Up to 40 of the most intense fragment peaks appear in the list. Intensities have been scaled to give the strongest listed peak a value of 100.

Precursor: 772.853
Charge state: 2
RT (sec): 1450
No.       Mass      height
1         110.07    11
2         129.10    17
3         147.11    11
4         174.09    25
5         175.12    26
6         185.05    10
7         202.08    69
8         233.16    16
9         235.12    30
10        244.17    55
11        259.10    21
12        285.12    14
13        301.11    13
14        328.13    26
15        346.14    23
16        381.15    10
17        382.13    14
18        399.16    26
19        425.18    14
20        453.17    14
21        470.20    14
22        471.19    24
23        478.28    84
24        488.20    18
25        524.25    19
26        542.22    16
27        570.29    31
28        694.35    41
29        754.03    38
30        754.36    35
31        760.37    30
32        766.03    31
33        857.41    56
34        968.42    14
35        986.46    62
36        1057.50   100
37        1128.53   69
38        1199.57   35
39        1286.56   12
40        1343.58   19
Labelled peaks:
y1+ +K 147.11
y2+ +P 244.17
y4+ +PH 478.28
y6+ +SE 694.35
y7+ +Y 857.41
y8+ +E 986.46
y9+ +A 1057.50
y10+ +A 1128.53
y11+ +A 1199.57
b2+ +NS 202.08
b3+ +G 259.10
b4+ +S 346.14
y1-H2O+ 129.10
b2-NH3+ 185.05
b4-H2O+ 328.13
b5-H2O+ 399.16
b6-H2O+ 470.20
b6-NH3+ 471.19
b7-NH3+ 542.22
a2+ 174.09
int PH 235.12
Imm-H 110.07
Assignment: NSGSAAAEYSEPHPK
Confidence: 0.99
Other contenders: none
Modifications: none
Elemental formula: C65H97N19O25
Theoretical neutral mass: 1543.6903 Da
Protein's organism: Mus musculus
Neutral mass: 1543.691 Da

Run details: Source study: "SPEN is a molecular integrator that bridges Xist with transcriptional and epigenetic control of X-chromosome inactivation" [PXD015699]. Taxonomy: Mus musculus. Recorded for this sample: material: nuclear extract; extract: GFP-trap immunoprecipitate. Digestion of the proteins employed trypsin. Instrument and fragmentation method: Q Exactive HF-X, HCD.